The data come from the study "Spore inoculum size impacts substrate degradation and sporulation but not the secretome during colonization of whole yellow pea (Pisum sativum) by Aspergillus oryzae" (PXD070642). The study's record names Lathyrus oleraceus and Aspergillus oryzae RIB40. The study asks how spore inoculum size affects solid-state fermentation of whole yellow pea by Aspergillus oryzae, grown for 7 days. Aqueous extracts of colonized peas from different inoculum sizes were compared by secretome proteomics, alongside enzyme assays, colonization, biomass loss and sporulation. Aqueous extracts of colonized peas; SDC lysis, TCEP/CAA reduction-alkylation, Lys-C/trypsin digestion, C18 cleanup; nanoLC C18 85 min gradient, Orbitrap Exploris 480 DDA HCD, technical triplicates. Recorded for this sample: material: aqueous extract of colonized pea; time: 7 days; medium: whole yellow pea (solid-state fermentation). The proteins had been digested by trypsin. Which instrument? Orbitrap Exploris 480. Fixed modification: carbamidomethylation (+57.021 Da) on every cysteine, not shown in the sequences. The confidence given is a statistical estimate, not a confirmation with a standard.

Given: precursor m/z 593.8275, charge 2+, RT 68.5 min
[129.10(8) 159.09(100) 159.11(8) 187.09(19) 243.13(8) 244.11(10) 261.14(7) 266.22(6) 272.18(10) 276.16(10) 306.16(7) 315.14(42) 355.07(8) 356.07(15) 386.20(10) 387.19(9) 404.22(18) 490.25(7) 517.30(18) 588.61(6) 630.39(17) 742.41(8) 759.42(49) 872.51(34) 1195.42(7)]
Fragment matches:
y1-18	129.10
immonium W	159.09
internal IE	243.13
internal GW	244.11
y2	276.16
b3	315.14
y3-18	386.20
y3-17	387.19
y3	404.22
y4	517.30
y6	759.42
y7	872.51
Match: AGWIELIQEK
Assignment confidence: almost certain, 99%
Alternatives: none
Modified residues: none
Chemical formula: C55H87N13O16
Explained intensity: 72%
Cleavages seen: 5 of 9
Observed mass: 1185.640 Da
Residues whose order the peaks leave open: A1-W3, E5-L6, E9-K10